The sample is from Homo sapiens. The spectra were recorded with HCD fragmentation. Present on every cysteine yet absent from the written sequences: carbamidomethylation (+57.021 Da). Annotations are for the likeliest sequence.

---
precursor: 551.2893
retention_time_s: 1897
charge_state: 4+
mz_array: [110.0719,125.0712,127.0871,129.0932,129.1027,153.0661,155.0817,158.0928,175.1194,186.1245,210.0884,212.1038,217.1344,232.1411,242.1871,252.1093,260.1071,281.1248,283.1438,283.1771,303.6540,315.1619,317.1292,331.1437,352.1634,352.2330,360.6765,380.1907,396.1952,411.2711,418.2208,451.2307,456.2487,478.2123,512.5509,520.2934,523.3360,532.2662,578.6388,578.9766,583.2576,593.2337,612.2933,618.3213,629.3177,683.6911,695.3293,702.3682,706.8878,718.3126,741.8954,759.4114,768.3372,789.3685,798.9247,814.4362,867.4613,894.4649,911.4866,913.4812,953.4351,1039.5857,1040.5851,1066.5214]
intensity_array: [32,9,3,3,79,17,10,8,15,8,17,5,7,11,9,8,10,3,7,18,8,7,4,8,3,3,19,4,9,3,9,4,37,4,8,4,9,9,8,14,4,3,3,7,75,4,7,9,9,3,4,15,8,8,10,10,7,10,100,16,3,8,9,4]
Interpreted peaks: 110.0719 = Imm-H; 127.0871 = a2; 155.0817 = b2; 158.0928 = y1-NH3; 175.1194 = y1; 186.1245 = internal GK; 212.1038 = b3; 242.1871 = internal LK; 252.1093 = internal HN; 260.1071 = internal MQ; 283.1438 = b4; 283.1771 = internal KPG; 303.6540 = b7++; 315.1619 = y5++; 317.1292 = internal NAM; 331.1437 = internal AMQ; 352.1634 = b5-H2O; 360.6765 = b8++; 396.1952 = b9++; 411.2711 = internal KPGK; 418.2208 = y3; 451.2307 = b6-H2O; 456.2487 = y8++; 520.2934 = y9++; 532.2662 = y4; 578.6388 = y15+++; 578.9766 = y15+++ isotope; 612.2933 = y5-NH3; 629.3177 = y5; 702.3682 = y20+++; 798.9247 = y14++; 814.4362 = y7; 867.4613 = y15++; 894.4649 = y8-NH3; 911.4866 = y8; 1039.5857 = y9; 1040.5851 = y9 isotope
ID: PGGASVHNAMQLKPGKPNGWR
How sure: 99%
Mods: none | Elemental formula: C96H152N32O26S | Calculated monoisotopic mass: 2201.1276 Da | Mass error: +0.2 ppm | Bonds covered: 15 of 20 | Organism: Homo sapiens | Order taken from the database: S5-V6, M10-L12, G15-K16, G19-W20